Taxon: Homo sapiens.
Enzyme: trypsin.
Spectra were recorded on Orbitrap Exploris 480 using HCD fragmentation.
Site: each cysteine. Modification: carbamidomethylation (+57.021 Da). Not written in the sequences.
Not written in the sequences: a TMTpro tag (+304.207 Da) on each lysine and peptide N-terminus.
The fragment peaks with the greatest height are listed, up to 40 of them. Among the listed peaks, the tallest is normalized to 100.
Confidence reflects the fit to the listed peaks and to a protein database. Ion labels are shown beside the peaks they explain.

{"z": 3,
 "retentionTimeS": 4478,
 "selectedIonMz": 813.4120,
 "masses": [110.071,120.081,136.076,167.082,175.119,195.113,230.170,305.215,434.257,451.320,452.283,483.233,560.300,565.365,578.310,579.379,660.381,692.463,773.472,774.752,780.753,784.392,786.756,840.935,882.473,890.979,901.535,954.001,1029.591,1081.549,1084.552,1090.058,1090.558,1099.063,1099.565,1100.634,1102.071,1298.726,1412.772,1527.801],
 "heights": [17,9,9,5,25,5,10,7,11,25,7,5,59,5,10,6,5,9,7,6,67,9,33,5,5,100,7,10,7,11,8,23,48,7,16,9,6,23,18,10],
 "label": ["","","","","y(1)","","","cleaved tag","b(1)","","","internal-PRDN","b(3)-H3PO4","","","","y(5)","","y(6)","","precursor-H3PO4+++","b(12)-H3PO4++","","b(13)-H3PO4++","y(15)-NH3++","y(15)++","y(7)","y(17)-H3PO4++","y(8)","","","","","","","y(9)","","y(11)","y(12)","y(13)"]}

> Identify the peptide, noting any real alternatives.
EGS[Phospho]PRDNPTAQQIMQLLR - 0.99

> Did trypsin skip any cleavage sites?
The sequence shows 1: after R5.

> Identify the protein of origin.
Golgin subfamily A member 2 (GOLGA2, Q08379), residues 951 to 968.

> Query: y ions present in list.
y1, y5, y6, y7, y8, y9, y11, y12, y13 and y15.

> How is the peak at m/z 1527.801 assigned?
m/z 1527.801 is identified as y(13), representing the last 13 residues (DNPTAQQIMQLLR), charge 1+.